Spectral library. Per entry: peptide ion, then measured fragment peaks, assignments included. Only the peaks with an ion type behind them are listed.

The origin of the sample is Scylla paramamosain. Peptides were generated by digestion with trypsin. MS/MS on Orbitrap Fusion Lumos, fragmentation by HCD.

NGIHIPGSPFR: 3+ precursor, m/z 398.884
> 110.071 : 1000 = Imm-H
> 112.087 : 40 = Imm-R-NH3
> 120.081 : 188 = Imm-F
> 127.087 : 101 = int(PG-CO)
> 143.118 : 171 = int(GI-CO)
> 155.081 : 132 = int(PG)
> 158.092 : 139 = y1-NH3
> 171.113 : 49 = int(GI)
> 172.072 : 66 = b2
> 175.119 : 614 = y1
> 210.124 : 312 = y3 2+
> 223.155 : 281 = int(IH-CO)
> 224.103 : 62 = int(PGS-H2O)
> 242.113 : 105 = int(PGS)
> 245.129 : 106 = y4-NH3 2+
> 251.150 : 190 = int(IH)
> 285.155 : 72 = b3
> 305.161 : 169 = y2-NH3
> 308.172 : 222 = int(GIH)
> 322.187 : 576 = y2
> 394.221 : 49 = a4
> 402.214 : 255 = y3-NH3
> 405.188 : 161 = b4-NH3
> 419.240 : 739 = y3
> 422.215 : 166 = b4
> 506.272 : 130 = y4
> 518.272 : 59 = b5-NH3
> 545.283 : 126 = y5-H2O
> 563.293 : 318 = y5
> 642.335 : 148 = y6-H2O
> 643.315 : 60 = y6-NH3
> 660.346 : 642 = y6
> 773.430 : 67 = y7
Estimated confidence: 0.99